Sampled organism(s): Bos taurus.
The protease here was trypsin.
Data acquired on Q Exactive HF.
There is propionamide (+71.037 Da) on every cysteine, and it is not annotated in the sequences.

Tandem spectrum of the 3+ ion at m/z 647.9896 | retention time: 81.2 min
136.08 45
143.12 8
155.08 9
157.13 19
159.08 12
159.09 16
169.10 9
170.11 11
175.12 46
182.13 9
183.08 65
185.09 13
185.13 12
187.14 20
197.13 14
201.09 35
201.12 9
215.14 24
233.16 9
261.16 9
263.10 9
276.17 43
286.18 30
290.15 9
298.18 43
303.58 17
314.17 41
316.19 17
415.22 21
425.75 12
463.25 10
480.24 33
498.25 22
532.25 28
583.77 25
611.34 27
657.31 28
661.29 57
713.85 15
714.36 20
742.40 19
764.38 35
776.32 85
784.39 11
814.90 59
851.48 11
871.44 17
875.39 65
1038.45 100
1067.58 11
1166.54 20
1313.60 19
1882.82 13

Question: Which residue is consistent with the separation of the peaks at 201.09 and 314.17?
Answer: Peak-to-peak difference 113.08; matches leucine or isoleucine (L/I), residue mass 113.08.

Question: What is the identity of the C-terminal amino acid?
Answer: Residue: arginine (R).

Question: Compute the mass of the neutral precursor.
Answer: M = (m/z − 1.00728) × 3 = 1940.947 Da.

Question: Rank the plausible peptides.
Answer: (+42.01)-SALTTLFKYVDENQDR
Reliability: 99%

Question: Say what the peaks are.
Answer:
ion	m/z
imm Y	136.08
internal-AL-CO	157.13
y(1)+	175.12
b(2)-H2O+	183.08
internal-AL	185.13
internal-LT-CO	187.14
internal-LT-H2O	197.13
b(2)+	201.09
internal-LT	215.14
internal-LF-CO	233.16
internal-LF	261.16
internal-FK	276.17
a(3)+	286.18
y(2)+	290.15
internal-LTT-H2O	298.18
b(3)+	314.17
internal-LTT	316.19
b(4)+	415.22
b(5)-H2O+	498.25
y(4)+	532.25
y(9)++	583.77
b(6)-H2O+	611.34
y(10)++	657.31
y(5)+	661.29
y(11)++	713.85
y(11)++ iso1	714.36
y(12)++	764.38
y(6)+	776.32
y(13)++	814.90
y(14)++	871.44
y(7)+	875.39
y(8)+	1038.45
b(9)+	1067.58
y(9)+	1166.54

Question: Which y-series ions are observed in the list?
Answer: y1, y2, y4, y5, y6, y7, y8, y9, y10, y11, y12, y13 and y14.

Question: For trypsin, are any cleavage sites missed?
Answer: 1 found, after K8.